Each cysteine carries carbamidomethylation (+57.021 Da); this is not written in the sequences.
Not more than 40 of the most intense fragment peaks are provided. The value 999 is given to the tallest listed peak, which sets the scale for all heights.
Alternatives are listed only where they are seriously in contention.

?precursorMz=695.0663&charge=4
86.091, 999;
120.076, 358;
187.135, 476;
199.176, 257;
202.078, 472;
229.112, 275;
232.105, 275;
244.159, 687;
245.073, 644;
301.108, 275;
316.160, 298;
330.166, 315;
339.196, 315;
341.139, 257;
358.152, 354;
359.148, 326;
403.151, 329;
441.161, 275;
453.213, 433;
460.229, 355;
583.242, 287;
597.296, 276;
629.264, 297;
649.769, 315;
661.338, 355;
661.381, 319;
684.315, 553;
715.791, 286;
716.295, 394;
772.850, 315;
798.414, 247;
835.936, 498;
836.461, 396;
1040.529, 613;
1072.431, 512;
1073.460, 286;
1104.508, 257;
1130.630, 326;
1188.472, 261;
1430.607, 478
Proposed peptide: NSNSLFTLDELIDQDDCISHSEPK (weak)
Peak labels:
86.091, 999 [n/a];
120.076, 358 [n/a];
187.135, 476 [n/a];
199.176, 257 [n/a];
202.078, 472 [b2];
229.112, 275 [n/a];
232.105, 275 [n/a];
244.159, 687 [y2];
245.073, 644 [n/a];
301.108, 275 [n/a];
316.160, 298 [n/a];
330.166, 315 [n/a];
339.196, 315 [n/a];
341.139, 257 [n/a];
358.152, 354 [n/a];
359.148, 326 [n/a];
403.151, 329 [b4];
441.161, 275 [n/a];
453.213, 433 [n/a];
460.229, 355 [y4];
583.242, 287 [n/a];
597.296, 276 [y5];
629.264, 297 [n/a];
649.769, 315 [y11-17(2+)];
661.338, 355 [n/a];
661.381, 319 [n/a];
684.315, 553 [y6];
715.791, 286 [y12(2+)];
716.295, 394 [y12(2+) iso1];
772.850, 315 [n/a];
798.414, 247 [n/a];
835.936, 498 [n/a];
836.461, 396 [n/a];
1040.529, 613 [n/a];
1072.431, 512 [n/a];
1073.460, 286 [n/a];
1104.508, 257 [n/a];
1130.630, 326 [n/a];
1188.472, 261 [n/a];
1430.607, 478 [y12]

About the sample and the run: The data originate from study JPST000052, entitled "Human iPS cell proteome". Sample species: Homo sapiens. Sample conditions: strain: 201B7 (induced pluripotent stem cell line); material: cells. The proteins underwent trypsin digestion. Measurements were performed with TripleTOF 5600 as the instrument.